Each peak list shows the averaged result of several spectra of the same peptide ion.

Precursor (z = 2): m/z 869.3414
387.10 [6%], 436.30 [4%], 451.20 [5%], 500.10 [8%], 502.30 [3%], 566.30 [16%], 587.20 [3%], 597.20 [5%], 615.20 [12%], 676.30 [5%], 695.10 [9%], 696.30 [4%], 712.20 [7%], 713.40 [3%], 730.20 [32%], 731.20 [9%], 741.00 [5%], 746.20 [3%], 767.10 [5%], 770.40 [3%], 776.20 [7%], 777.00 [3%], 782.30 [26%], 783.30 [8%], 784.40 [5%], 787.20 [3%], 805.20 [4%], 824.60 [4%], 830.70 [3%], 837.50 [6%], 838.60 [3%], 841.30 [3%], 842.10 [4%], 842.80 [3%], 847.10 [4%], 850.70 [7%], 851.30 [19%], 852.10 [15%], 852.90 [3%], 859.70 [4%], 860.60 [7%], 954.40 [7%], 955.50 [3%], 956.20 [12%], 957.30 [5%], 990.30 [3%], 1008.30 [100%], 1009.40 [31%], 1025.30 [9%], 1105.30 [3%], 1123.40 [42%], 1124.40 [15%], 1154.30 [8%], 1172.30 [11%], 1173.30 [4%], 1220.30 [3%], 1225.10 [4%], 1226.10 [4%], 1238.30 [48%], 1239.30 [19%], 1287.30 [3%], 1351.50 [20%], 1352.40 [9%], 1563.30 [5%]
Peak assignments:
451.20,y3 +M(+15.99)ER
566.30,y4 +D
695.10,y5 +E
782.30,y6 +S
1008.30,y8 +PE
1123.40,y9 +D
1238.30,y10 +D
1351.50,y11 +L
676.30,y11 2+
776.20,y13 2+ +AE
387.10,b4
500.10,b5 +L
615.20,b6 +D
730.20,b7 +D
956.20,b9 +PE
1172.30,b11 +SE
1287.30,b12 +D
1563.30,b14 +M(+15.99)E
990.30,y8-H2O
1105.30,y9-H2O
1220.30,y10-H2O
597.20,b6-H2O
712.20,b7-H2O
1025.30,b10-H2O
1154.30,b11-H2O
587.20,a6
731.20,b7 M+1
783.30,y6 M+1
957.30,b9 M+1
1009.40,y8 M+1
1124.40,y9 M+1
1173.30,b11 M+1
1239.30,y10 M+1
1352.40,y11 M+1
Candidate sequences:
  ADAELDDPESEDM(+15.99)ER [0.99]
PTMs: oxidation on M13
Formula: C67H104N18O34S
Explained intensity: 78%
Backbone bonds with an ion: 10 of 14
Protein: Voltage-dependent calcium channel subunit alpha-2/delta-2 (Cacna2d2, Q8CFG6)
Protein positions: 169-183
Organism: Rattus norvegicus
Order not shown by the fragments: A1-D2, A3-E4, P8-E9, M13-E14

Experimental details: The biological material was derived from Rattus norvegicus. Acquired with CID fragmentation. Low-resolution MS/MS; allow 0.5 m/z on fragment masses.